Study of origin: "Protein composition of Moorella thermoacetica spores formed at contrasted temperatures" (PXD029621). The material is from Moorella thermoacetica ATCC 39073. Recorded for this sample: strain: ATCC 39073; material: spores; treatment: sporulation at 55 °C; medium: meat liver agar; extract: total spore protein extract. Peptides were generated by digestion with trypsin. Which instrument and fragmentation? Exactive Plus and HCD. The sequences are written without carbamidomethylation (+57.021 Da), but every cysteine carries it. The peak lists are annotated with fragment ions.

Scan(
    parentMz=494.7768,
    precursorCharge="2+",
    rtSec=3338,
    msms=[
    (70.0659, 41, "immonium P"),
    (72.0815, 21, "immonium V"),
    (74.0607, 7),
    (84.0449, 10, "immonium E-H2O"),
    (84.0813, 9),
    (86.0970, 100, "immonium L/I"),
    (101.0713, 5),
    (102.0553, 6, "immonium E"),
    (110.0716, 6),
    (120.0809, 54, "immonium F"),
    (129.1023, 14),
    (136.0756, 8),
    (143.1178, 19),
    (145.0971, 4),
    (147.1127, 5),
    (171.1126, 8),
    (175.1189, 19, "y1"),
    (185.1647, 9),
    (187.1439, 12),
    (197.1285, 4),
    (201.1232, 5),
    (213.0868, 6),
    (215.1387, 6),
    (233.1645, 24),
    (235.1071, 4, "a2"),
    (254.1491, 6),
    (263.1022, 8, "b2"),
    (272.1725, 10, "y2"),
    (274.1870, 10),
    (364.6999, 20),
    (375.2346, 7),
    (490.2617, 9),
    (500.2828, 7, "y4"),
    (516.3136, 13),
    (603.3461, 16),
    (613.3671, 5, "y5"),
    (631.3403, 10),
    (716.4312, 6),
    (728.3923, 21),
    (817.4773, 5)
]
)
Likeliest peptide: FDLLVEPR - high, 85%; or LFPDLEVR - very low, 10%
Mass error: +0.1 ppm | Cleavages seen: 5 of 7 | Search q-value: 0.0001 | Neutral mass: 987.539 Da | Order taken from the database: F1-D2, V5-E6